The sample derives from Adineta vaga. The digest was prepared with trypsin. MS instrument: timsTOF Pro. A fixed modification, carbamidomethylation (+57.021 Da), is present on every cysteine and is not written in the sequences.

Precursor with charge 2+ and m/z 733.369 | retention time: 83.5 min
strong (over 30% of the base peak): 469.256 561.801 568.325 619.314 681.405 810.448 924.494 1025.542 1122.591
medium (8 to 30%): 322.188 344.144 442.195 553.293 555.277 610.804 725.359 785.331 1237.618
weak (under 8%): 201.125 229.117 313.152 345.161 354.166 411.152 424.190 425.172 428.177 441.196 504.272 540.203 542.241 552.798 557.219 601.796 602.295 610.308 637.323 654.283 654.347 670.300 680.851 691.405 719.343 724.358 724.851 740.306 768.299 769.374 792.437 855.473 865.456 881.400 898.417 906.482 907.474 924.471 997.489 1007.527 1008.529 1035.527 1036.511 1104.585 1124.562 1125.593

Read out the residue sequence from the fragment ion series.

The neutral mass of the precursor (m/z 733.369, 2+) is 1464.723 Da.

The y series is read from the C-terminus and starts from water plus a proton (19.018):
y2 322.188: +303.170 = perhaps F + R (order unknown)
y3 469.256: +147.068 = F
y4 568.325: +99.069 = V
y5 681.405: +113.080 = L/I
y6 810.448: +129.043 = E
y7 924.494: +114.046 = N
y8 1025.542: +101.048 = T
y9 1122.591: +97.049 = P
y10 1237.618: +115.027 = D
Difference between MH+ and the last y ion: 228.11 = perhaps D + L/I, or E + V, or M + P (order unknown)

Reading from the N-terminal end, the b series starts at a proton (1.007):
b2 229.117: +228.110 = perhaps D + L/I, or E + V, or M + P (order unknown)
b3 344.144: +115.027 = D
b4 441.196: +97.052 = P
b5 542.241: +101.045 = T
b7 785.331: +243.090 = perhaps D + Q, or E + N, or G + W (order unknown)
b8 898.417: +113.086 = L/I
b9 997.489: +99.072 = V
Remaining mass between the last b ion and MH+ - H2O: 450.23 = an open gap

These steps get as far as [gap 228.110]DPTNELVF[gap 303.170], leaving the gaps open. L stands for leucine or isoleucine, which have the same mass.

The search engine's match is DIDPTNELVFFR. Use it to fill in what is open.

228.110: DI, 228.111 by calculation
303.170: FR, 303.170 by calculation
Peptide mass: 1464.725 Da (calculated).

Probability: 99%
Fragment matches: 561.80 [y_9++] | 1122.59 [y_9] | 469.26 [y_3] | 681.41 [y_5] | 619.31 [y_10++] | 924.49 [y_7] | 1025.54 [y_8] | 810.45 [y_6] | 568.33 [y_4] | 1237.62 [y_10] | 610.80 [y_10-NH3++] | 553.29 [y_9-NH3++] | 344.14 [b_3] | 322.19 [y_2] | 442.20 [int PTNE] | 785.33 [b_7] | 555.28 [int PTNEL] | 552.80 [y_9-H2O++] | 201.13 [a_2] | 654.35 [int PTNELV] | 610.31 [y_10-H2O++] | 881.40 [b_8-NH3] | 898.42 [b_8] | 997.49 [b_9] | 229.12 [b_2] | 906.48 [y_7-H2O] | 504.27 [y_8-H2O++] | 1104.59 [y_9-H2O] | 768.30 [b_7-NH3] | 1008.53 [y_8-NH3] | 724.85 [precursor-NH3++] | 428.18 [int DPTN] | 907.47 [y_7-NH3] | 792.44 [y_6-H2O] | 724.36 [precursor-H2O++] | 441.20 [b_4] | 313.15 [int PTN] | 1007.53 [y_8-H2O] | 542.24 [b_5]